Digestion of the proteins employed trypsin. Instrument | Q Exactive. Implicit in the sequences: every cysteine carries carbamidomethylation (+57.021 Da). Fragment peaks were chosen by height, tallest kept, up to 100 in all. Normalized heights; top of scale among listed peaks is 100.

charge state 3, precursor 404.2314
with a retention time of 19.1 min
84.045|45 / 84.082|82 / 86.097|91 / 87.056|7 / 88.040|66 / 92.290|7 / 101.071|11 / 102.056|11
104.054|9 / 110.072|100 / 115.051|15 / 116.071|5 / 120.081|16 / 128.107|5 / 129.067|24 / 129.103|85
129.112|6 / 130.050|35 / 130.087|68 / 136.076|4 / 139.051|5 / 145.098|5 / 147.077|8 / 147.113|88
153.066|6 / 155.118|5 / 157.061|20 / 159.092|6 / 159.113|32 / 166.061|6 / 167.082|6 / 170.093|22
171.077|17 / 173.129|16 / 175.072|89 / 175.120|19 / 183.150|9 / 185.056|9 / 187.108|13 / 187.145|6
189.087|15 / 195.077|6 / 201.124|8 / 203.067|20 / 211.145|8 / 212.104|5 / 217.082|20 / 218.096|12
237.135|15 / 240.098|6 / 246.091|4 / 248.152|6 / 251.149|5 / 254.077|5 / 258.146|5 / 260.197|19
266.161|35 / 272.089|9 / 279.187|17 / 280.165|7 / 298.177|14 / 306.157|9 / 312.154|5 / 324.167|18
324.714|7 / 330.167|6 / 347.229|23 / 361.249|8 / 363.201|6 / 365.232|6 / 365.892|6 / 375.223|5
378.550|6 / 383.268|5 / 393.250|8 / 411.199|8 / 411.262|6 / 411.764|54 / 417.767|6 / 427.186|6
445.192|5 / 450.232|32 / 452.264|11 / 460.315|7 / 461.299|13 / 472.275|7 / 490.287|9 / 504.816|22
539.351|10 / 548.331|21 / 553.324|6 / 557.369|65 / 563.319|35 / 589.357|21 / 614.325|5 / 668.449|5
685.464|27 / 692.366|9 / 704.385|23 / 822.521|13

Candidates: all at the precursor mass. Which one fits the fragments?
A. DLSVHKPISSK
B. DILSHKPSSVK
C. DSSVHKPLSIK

Selected: C, DSSVHKPLSIK.

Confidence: confident
Assignments: 84.082 imm. K-NH3, 86.097 imm. L/I, 88.040 a1+, 110.072 imm. H, 129.103 y1-H2O+, 130.087 y1-NH3+, 147.113 y1+, 159.113 int SV-CO, 173.129 int LS-CO, 175.072 a2+, 183.150 int PL-CO, 185.056 b2-H2O+, 187.108 int SV, 201.124 int LS, 203.067 b2+, 211.145 int PL, 237.135 int VH, 260.197 y2+, 266.161 int HK, 272.089 b3-H2O+, 279.187 y5++, 280.165 int PLS-H2O, 298.177 int PLS, 306.157 int SVH-H2O, 324.167 int SVH, 347.229 y3+, 365.232 int VHK, 365.892 y10+++, 411.199 int SSVH, 411.262 int PLSI, 411.764 y7++, 452.264 int SVHK, 460.315 y4+, 461.299 y8++, 504.816 y9++, 539.351 y5-H2O+, 548.331 y10++, 557.369 y5+, 685.464 y6+, 822.521 y7+